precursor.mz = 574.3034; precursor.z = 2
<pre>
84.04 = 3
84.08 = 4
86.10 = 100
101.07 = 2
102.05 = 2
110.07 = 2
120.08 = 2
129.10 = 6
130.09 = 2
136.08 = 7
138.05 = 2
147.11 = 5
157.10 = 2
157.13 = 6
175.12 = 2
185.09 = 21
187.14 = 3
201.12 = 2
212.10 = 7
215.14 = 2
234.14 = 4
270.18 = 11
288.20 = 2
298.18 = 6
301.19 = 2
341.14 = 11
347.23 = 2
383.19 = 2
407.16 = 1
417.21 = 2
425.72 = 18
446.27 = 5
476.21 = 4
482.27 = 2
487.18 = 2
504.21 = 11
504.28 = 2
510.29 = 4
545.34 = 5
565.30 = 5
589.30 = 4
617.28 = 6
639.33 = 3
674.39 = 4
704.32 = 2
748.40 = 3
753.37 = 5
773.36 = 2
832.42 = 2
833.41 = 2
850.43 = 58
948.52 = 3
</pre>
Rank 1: [+42.0106]-AAIPNEYLSK
Confidence: 0.99
Next best: none close
Modifications: acetylation on the N-terminus | Chemical formula: C52H82N12O17 | Explained intensity: 82% | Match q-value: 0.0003 | Measured neutral mass: 1146.592 Da | Residues whose order the peaks leave open: A1-A2
Fragment ions: {"y1": 147.11, "y2": 234.14, "y3": 347.23, "y4": 510.29, "y5": 639.33, "y6": 753.37, "y7": 850.43, "y7^2+": 425.72, "b2": 185.09, "b3": 298.18, "y1-18": 129.10, "y1-17": 130.09, "y7-18": 832.42, "y7-17": 833.41, "y7-17^2+": 417.21, "a2": 157.10, "a3": 270.18, "int LS": 201.12, "int PN": 212.10, "int PNE": 341.14, "int NEY": 407.16, "int PNEY": 504.21, "int PNEYLS": 704.32, "imm E-18": 84.04, "imm K-17": 84.08, "imm L/I": 86.10, "imm E": 102.05, "imm Y": 136.08}

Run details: Experimental condition: material: salivary glands (mature females); extract: soluble protein, trypsin digest. Digestion was done with trypsin. Spectra from Q Exactive Plus.